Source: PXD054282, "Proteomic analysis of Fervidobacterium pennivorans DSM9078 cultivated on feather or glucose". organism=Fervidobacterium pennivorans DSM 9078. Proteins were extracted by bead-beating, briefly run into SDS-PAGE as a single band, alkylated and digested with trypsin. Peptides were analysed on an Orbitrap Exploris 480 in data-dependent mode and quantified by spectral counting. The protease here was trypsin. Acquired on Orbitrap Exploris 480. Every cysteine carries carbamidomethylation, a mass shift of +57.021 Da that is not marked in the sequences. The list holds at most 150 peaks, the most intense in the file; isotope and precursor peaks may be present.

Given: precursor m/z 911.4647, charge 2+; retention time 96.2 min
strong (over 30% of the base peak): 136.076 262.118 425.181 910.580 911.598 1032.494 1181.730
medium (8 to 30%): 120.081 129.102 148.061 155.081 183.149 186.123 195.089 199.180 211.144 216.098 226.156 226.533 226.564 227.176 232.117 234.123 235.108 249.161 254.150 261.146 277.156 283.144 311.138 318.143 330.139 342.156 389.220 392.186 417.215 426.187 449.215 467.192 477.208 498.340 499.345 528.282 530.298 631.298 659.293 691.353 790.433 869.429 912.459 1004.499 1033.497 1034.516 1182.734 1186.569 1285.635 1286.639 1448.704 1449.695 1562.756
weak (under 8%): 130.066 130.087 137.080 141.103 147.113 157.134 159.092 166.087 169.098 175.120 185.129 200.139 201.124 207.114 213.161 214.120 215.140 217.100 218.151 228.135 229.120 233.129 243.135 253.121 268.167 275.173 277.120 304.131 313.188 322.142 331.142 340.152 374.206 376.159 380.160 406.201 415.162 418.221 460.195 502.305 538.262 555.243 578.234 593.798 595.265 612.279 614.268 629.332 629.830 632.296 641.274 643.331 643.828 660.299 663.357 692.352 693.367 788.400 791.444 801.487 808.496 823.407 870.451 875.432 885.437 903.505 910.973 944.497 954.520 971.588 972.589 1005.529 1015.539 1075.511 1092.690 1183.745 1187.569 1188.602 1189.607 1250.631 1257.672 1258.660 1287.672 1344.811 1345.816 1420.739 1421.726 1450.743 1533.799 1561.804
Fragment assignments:
mz,ion
120.081,immonium F
136.076,immonium Y
137.080,immonium Y+i
148.061,y1
195.089,b2
243.135,y2-H2O
254.150,PGV internal
261.146,y2
318.143,PGY internal
342.156,b3
374.206,YPI internal
417.215,YPGV internal
418.221,YPGV internal+i
528.282,PGYPI internal
530.298,PGVYI internal
593.798,b11^2
631.298,a6
632.296,a6+i
641.274,b6-H2O
643.331,b12^2
643.828,b12^2+i
659.293,b6
660.299,b6+i
790.433,y7
869.429,b8
1004.499,a9
1032.494,b9
1033.497,b9+i
1186.569,b11
1187.569,b11+i
1285.635,b12
1286.639,b12+i
1448.704,b13
1449.695,b13+i
1533.799,a14
1561.804,b14
First choice: GHFPGYPIYPGVYIIE (confident, 99%)
Modified residues: none
Chemical formula: C91H124N18O22
Calculated monoisotopic mass: 1820.9138 Da
Bond coverage: 10 of 15
From protein: 3-hydroxyacyl-[acyl-carrier-protein] dehydratase (Ferpe_0890, H9UBV9)
Residues: 60-75
Species: Fervidobacterium pennivorans
Precursor neutral mass: 1820.915 Da
Peptide ends: one end was not made by the enzyme
Residues the ladder does not order: G1-H2, P4-Y6, P7-I8, P10-G11